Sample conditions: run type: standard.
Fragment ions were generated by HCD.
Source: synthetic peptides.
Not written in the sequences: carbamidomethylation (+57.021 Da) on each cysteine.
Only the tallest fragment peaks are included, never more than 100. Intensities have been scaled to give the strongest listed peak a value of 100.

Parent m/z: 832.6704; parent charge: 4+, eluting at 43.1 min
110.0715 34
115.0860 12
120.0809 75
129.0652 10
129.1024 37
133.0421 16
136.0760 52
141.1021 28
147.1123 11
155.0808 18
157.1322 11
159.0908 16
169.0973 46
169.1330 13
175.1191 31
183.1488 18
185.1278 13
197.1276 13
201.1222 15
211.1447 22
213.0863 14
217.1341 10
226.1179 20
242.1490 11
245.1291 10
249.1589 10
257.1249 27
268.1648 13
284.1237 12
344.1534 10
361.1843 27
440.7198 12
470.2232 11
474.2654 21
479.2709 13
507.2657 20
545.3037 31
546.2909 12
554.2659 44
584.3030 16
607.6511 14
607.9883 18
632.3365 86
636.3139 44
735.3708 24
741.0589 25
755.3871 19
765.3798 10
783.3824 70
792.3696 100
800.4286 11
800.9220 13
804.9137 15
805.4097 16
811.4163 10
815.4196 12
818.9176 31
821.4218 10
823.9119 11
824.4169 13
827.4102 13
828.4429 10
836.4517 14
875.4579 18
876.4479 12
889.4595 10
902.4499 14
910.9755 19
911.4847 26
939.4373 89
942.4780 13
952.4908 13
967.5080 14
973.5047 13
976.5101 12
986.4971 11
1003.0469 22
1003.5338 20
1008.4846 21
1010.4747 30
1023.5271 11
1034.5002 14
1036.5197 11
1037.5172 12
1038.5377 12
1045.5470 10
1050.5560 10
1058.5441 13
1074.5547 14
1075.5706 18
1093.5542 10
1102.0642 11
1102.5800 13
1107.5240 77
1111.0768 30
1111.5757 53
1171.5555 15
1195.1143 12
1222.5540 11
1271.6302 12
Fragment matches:
mz,ion
175.12,y1 +R
361.18,y3 +GE
474.27,y4 +L
545.30,y5 +A
632.34,y6 +S
792.37,y7 +C
939.44,y8 +F
470.22,y8 2+
1010.47,y9 +A
1107.52,y10 +P
554.27,y10 2+
1222.55,y11 +D
129.07,b2 +GA
257.12,b3 +Q
507.27,b5 +LH
636.31,b6 +E
783.38,b7 +F
440.72,b8 2+ +P
1008.48,b9 +Q
1171.56,b10 +Y
818.92,b14 2+
875.46,b15 2+ +L
910.98,b16 2+ +A
607.65,b16 3+
967.51,b17 2+ +L
1003.05,b18 2+ +A
1111.08,b20 2+ +TD
741.06,b20 3+
1195.11,b22 2+ +PA
344.15,y3-NH3
245.13,b5-H2O 2+
765.38,b7-H2O
1102.06,b20-H2O 2+
479.27,a5
755.39,a7
141.10,PA-CO internal
157.13,LA-CO internal
169.10,PA internal
185.13,LA internal
213.09,DP internal
226.12,PQ internal
242.15,QL internal
284.12,DPA internal
110.07,Imm-H
120.08,Imm-F
133.04,Imm-C(cam)
136.08,Imm-Y
607.99,b16 3+ iso1
911.48,b16 2+ iso1
1111.58,b20 2+ iso1
Best match: GAQLHEFPQYVKTHLALATDPAFCSALGER
Match probability: 0.99
Modifications: only the fixed ones; Elemental formula: C149H227N41O44S; Calculated monoisotopic mass: 3326.6506 Da; Bonds covered: 23 of 29; Residues whose order the peaks leave open: G1-A2, L4-H5, V11-H14, G28-E29